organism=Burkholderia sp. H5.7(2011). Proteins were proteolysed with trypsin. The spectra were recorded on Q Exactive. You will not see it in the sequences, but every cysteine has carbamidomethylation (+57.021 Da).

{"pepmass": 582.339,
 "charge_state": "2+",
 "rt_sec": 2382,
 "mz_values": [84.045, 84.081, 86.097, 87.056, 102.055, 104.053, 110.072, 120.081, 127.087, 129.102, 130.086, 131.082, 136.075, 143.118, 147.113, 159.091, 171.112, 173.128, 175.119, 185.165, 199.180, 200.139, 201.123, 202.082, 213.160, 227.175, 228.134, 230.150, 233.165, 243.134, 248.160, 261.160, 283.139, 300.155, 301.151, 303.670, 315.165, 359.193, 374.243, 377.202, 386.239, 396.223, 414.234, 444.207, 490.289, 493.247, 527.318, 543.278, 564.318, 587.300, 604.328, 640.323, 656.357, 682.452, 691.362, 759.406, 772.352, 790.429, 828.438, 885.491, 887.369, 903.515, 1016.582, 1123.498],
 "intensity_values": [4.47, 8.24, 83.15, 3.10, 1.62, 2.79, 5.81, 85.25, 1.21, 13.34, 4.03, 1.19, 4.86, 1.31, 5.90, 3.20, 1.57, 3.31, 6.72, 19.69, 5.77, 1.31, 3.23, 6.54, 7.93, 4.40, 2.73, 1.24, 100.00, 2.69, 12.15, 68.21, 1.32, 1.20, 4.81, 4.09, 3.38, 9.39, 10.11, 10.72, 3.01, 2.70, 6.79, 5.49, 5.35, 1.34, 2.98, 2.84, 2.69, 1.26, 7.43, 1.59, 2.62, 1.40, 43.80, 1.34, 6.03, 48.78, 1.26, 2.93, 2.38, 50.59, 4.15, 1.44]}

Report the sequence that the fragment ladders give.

Precursor m/z 582.339 at 2+ works out to 1162.663 Da neutral mass.

The y ions, taken from the C-terminus, build up from water plus a proton (19.018):
y1 147.113: +128.095 = K
y2 248.160: +101.047 = T
y3 377.202: +129.042 = E
y4 490.289: +113.087 = L/I
y5 604.328: +114.039 = N
y6 691.362: +87.034 = S
y7 790.429: +99.067 = V
y8 903.515: +113.086 = L/I
Difference between MH+ and the last y ion: 260.16 = a gap that fits F + L/I (order open)

b ladder from the N-terminus, baseline proton = 1.007:
b2 261.160: +260.153 = a gap that fits F + L/I (order open)
b3 374.243: +113.083 = L/I

That gives <260.153>LVSNLETK; these steps do not settle the rest. L is written for L/I.

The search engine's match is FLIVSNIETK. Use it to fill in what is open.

The gap of 260.153 is FL, calculated 260.152.
The peptide's calculated mass is 1162.660 Da.

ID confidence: near certain
Annotated peaks:
- 147.11: y1 +K
- 248.16: y2 +T
- 377.20: y3 +E
- 490.29: y4 +I
- 604.33: y5 +N
- 691.36: y6 +S
- 790.43: y7 +V
- 903.52: y8 +I
- 261.16: b2 +FL
- 374.24: b3 +I
- 129.10: y1-H2O
- 130.09: y1-NH3
- 230.15: y2-H2O
- 359.19: y3-H2O
- 587.30: y5-NH3
- 233.17: a2
- 185.17: IV-CO internal
- 199.18: LI-CO internal
- 200.14: NI-CO internal
- 202.08: SN internal
- 213.16: IV internal
- 227.18: LI internal
- 228.13: NI internal
- 243.13: IE internal
- 283.14: VSN-H2O internal
- 301.15: VSN internal
- 315.17: SNI internal
- 414.23: IVSN internal
- 444.21: SNIE internal
- 84.05: immonium E-H2O
- 84.08: immonium K-NH3
- 86.10: immonium L/I
- 87.06: immonium N
- 102.06: immonium E
- 120.08: immonium F